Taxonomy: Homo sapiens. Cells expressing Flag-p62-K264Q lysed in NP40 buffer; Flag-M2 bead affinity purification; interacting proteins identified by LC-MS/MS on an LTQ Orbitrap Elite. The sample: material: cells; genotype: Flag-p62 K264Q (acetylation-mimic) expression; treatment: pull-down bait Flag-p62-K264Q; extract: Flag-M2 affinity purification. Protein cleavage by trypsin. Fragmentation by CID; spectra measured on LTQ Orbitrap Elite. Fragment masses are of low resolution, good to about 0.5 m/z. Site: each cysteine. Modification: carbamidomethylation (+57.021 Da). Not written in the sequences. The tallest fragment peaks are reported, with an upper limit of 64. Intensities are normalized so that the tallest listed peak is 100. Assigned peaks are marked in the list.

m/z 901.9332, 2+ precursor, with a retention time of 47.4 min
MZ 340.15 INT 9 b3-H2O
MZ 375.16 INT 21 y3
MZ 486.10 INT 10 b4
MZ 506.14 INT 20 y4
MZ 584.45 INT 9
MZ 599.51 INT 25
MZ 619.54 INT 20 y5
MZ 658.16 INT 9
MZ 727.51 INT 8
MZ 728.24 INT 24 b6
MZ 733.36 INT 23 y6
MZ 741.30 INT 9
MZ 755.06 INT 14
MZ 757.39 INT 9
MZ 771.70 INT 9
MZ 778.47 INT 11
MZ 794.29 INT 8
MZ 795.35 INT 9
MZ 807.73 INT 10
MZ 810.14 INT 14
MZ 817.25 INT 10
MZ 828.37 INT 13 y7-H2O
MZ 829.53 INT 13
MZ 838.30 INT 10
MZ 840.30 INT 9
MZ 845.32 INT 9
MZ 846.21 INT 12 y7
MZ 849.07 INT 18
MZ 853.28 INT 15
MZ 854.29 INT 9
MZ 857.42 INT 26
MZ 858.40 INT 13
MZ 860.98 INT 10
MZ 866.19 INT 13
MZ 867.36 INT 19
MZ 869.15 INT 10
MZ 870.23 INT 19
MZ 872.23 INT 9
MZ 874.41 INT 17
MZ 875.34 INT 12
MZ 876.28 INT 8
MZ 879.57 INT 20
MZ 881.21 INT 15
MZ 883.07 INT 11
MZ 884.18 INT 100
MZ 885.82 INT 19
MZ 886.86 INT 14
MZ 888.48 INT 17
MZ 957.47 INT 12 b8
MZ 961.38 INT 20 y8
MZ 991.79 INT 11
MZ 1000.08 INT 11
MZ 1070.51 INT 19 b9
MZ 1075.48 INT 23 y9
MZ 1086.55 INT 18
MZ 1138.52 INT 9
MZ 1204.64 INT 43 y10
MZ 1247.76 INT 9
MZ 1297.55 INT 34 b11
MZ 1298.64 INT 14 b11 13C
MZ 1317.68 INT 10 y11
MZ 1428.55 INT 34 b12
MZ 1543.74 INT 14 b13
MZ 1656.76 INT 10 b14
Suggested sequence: [Formyl]-SNQQLENDLNLMDIK
ID confidence: 85%
Alternative assignments: none in contention
Modifications: formylation on the N-terminus; Formula: C74H123N21O29S; Precursor mass error: +0.1 ppm; Intensity explained: 37%; Cleavages seen: 11 of 14; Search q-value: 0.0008; From protein: Ras GTPase-activating-like protein IQGAP1 (IQGAP1, P46940); Protein positions: 902-916; Taxon: Homo sapiens; Order not shown by the fragments: S1-Q4